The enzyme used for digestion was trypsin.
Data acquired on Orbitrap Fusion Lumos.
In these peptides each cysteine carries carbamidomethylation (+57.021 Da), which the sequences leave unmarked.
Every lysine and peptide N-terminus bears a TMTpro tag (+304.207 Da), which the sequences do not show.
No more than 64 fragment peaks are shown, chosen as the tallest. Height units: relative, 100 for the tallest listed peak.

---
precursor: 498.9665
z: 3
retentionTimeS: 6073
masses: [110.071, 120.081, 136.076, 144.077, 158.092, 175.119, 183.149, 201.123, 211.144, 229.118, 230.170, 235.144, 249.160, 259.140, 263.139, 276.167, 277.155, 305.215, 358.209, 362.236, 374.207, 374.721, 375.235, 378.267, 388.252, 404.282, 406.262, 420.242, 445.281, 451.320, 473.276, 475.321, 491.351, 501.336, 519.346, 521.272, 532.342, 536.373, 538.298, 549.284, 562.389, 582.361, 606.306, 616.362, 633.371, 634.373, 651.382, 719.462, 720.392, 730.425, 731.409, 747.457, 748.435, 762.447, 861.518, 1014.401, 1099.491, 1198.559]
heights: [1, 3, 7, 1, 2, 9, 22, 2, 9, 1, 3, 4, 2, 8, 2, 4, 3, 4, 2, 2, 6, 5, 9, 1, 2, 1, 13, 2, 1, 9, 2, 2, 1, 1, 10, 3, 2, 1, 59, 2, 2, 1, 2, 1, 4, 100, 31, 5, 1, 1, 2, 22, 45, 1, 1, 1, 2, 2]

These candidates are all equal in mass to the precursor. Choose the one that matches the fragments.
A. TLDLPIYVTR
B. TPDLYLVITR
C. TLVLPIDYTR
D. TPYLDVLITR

Answer: A

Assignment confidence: near certain
What each peak is: {"y1": 175.119, "y2": 276.167, "y3": 375.235, "y4": 538.298, "y5": 651.382, "y6": 748.435, "y6^2+": 374.721, "y7": 861.518, "b1": 406.262, "b2": 519.346, "b3": 634.373, "b4": 747.457, "y1-NH3": 158.092, "y2-NH3": 259.140, "y3-NH3": 358.209, "y4-NH3": 521.272, "y5-H2O": 633.371, "y6-H2O": 730.425, "y6-NH3": 731.409, "b2-H2O": 501.336, "b3-H2O": 616.362, "a1": 378.267, "a2": 491.351, "a4": 719.462, "internal LP-CO": 183.149, "internal VT": 201.123, "internal LP": 211.144, "internal LD": 229.118, "internal YV-CO": 235.144, "internal IY-CO": 249.160, "internal YV": 263.139, "internal IY": 277.155, "internal PIY": 374.207, "internal PIYV": 473.276, "imm. Y": 136.076, "tag ion": 305.215}